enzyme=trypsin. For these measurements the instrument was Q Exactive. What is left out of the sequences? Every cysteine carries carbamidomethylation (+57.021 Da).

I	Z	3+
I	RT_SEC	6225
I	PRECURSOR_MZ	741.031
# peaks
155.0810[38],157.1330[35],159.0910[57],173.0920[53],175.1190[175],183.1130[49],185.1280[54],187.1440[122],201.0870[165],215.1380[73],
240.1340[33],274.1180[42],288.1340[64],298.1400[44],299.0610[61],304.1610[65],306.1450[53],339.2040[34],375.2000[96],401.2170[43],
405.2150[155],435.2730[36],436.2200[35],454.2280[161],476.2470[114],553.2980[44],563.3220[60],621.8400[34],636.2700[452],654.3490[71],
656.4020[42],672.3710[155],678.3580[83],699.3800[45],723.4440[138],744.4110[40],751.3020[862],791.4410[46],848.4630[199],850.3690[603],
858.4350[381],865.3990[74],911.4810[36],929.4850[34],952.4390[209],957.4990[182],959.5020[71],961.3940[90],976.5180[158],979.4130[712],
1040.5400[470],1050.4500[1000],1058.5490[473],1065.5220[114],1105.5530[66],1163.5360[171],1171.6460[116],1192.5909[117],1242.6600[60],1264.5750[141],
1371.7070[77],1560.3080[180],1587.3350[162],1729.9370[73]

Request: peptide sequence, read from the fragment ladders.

Precursor m/z = 741.031, charge = 3+, neutral mass = 2220.071 Da.

y series, read from the C-terminus, beginning at water plus a proton (19.018):
y1 175.1190: +156.1012 = R
y2 304.1610: +129.0420 = E
y3 375.2000: +71.0390 = A
y4 476.2470: +101.0470 = T
y5 636.2700: +160.0230 = C(+57.02)
y6 751.3020: +115.0320 = D
y7 850.3690: +99.0670 = V
y8 979.4130: +129.0440 = E
y9 1050.4500: +71.0370 = A
y10 1163.5360: +113.0860 = L/I
y11 1264.5750: +101.0390 = T
How far from the last y ion to MH+? 956.50 = a gap that this step does not resolve

In the b series, reading runs from the N-terminus and begins at a proton (1.007):
b? 405.2150: +404.2077 = a gap that this step does not resolve
b? 672.3710: +267.1560 = a gap that this step does not resolve
b? 858.4350: +186.0640 = a gap (could be W, or A + D, or E + G, in either order)
b? 957.4990: +99.0640 = V
b? 1058.5490: +101.0500 = T
b? 1171.6460: +113.0970 = L/I
b? 1371.7070: +200.0610 = a gap (could be A + E, in either order)

The steps fix [404.2077][267.1560][186.0640]VTLAEVDCTAER, where a mass stands for residues that they leave open. Any L could be I.

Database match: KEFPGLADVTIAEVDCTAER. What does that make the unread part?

404.2077 Da is KEF, whose residues add up to 404.206.
267.1560 Da is PGL, whose residues add up to 267.158.
186.0640 Da is AD, whose residues add up to 186.064.
Peptide mass: 2220.073 Da (calculated).

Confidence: 99%
Ions assigned:
y1: 175.1190
y2: 304.1610
y3: 375.2000
y4: 476.2470
y5: 636.2700
y6: 751.3020
y7: 850.3690
y8: 979.4130
y9: 1050.4500
y10: 1163.5360
y11: 1264.5750
b3: 405.2150
b6: 672.3710
b8: 858.4350
b9: 957.4990
b10: 1058.5490
b11: 1171.6460
b12: 1242.6600
b12++: 621.8400
b13: 1371.7070
y8-H2O: 961.3940
b2-H2O: 240.1340
b10-H2O: 1040.5400
internal PG: 155.0810
internal LA-CO: 157.1330
internal TA: 173.0920
internal LA: 185.1280
internal TI-CO: 187.1440
internal AE: 201.0870
internal TI: 215.1380
internal PGLA: 339.2040
internal PGLAD: 454.2280
internal PGLADV: 553.2980